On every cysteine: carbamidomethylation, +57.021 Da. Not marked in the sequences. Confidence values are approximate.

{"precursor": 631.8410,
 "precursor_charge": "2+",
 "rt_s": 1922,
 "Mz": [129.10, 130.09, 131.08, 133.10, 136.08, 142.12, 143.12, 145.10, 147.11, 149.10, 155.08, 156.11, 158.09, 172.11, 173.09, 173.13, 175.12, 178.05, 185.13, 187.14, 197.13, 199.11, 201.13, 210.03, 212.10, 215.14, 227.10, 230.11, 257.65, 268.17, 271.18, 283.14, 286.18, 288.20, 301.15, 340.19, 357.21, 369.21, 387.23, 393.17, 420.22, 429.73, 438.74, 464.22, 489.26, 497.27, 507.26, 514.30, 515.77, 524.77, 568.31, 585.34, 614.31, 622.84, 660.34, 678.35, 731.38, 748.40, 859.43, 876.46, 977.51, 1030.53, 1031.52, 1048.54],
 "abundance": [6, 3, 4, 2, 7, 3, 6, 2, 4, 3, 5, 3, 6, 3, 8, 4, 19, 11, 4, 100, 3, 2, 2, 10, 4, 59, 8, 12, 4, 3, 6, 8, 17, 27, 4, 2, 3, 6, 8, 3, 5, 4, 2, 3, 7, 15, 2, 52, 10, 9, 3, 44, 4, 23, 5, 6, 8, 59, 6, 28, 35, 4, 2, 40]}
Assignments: [(175.12, "y1+"), (288.20, "y2+"), (514.30, "y4+"), (585.34, "y5+"), (748.40, "y6+"), (876.46, "y7+"), (438.74, "y7++"), (977.51, "y8+"), (489.26, "y8++"), (1048.54, "y9+"), (524.77, "y9++"), (215.14, "b2+"), (286.18, "b3+"), (387.23, "b4+"), (678.35, "b6+"), (158.09, "y1-NH3+"), (271.18, "y2-NH3+"), (568.31, "y5-NH3+"), (859.43, "y7-NH3+"), (429.73, "y7-H2O++"), (1030.53, "y9-H2O+"), (1031.52, "y9-NH3+"), (515.77, "y9-H2O++"), (197.13, "b2-H2O+"), (268.17, "b3-H2O+"), (369.21, "b4-H2O+"), (497.27, "b5-H2O+"), (660.34, "b6-H2O+"), (731.38, "b7-H2O+"), (187.14, "a2+"), (622.84, "precursor-H2O++"), (145.10, "int. AT-CO"), (155.08, "int. AT-H2O"), (173.09, "int. AT"), (185.13, "int. LA"), (199.11, "int. PE-CO"), (212.10, "int. TQ-H2O"), (227.10, "int. PE"), (230.11, "int. TQ"), (283.14, "int. ATQ-H2O"), (301.15, "int. ATQ"), (340.19, "int. PEL"), (393.17, "int. TQY"), (464.22, "int. ATQY"), (136.08, "imm. Y")]
Likeliest peptide: TLATQYAPELR (very high, 99%)
Modifications: none
Molecular formula: C56H91N15O18
Calculated monoisotopic mass: 1261.6667 Da
Error: +0.6 ppm
Explained intensity: 89%
Bond coverage: 8 of 10
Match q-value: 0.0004
From protein: Large ribosomal subunit protein eL28 (rpl28, Q9GS21)
Position in protein: 94-104
Taxon: Dictyostelium discoideum
Measured neutral mass: 1261.667 Da
Order not shown by the fragments: T1-L2, P8-E9

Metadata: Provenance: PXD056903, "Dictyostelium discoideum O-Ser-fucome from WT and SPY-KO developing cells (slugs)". Species of origin: Dictyostelium discoideum. Sample conditions: strain: AX3; genotype: wild type; treatment: immunoprecipitation with anti-O-Ser-fucose antibody; extract: anti-FOS immunoprecipitate. The proteins had been digested by trypsin. Instrument = Q Exactive Plus; fragmentation = HCD.